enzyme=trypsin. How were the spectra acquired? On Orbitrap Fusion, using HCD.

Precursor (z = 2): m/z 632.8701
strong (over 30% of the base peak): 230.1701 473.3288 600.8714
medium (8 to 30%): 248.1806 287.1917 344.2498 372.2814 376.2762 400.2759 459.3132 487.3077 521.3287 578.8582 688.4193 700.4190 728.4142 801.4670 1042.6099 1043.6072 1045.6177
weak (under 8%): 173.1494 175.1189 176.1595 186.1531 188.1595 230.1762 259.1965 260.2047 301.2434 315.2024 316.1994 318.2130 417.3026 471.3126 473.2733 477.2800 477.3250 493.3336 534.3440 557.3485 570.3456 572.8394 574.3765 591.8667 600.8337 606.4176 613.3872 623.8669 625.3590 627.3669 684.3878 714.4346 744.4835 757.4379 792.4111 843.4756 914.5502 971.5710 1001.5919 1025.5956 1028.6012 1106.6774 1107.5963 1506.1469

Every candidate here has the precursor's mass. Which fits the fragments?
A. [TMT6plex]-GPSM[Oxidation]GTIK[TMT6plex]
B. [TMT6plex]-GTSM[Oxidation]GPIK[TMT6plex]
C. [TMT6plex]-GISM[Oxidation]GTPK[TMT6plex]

C: [TMT6plex]-GISM[Oxidation]GTPK[TMT6plex]. Matches among the b and y ions: 2 for A, 2 for B and 8 for C.

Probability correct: 0.99
Peak assignments: 230.17 = tag ion | 259.20 = a1 | 287.19 = b1 | 316.20 = y4^2 | 372.28 = a2 | 376.28 = y1 | 400.28 = b2 | 459.31 = a3 | 473.33 = y2 | 487.31 = b3 | 557.35 = y3-NH3 | 570.35 = b4-CH4SO | 574.38 = y3 | 600.87 = precursor-CH4SO^2 | 613.39 = y4-H2O | 623.87 = precursor-H2O^2 | 627.37 = b5-CH4SO | 714.43 = y5-CH4SO | 728.41 = b6-CH4SO | 792.41 = b6 | 801.47 = y6-CH4SO | 914.55 = y7-CH4SO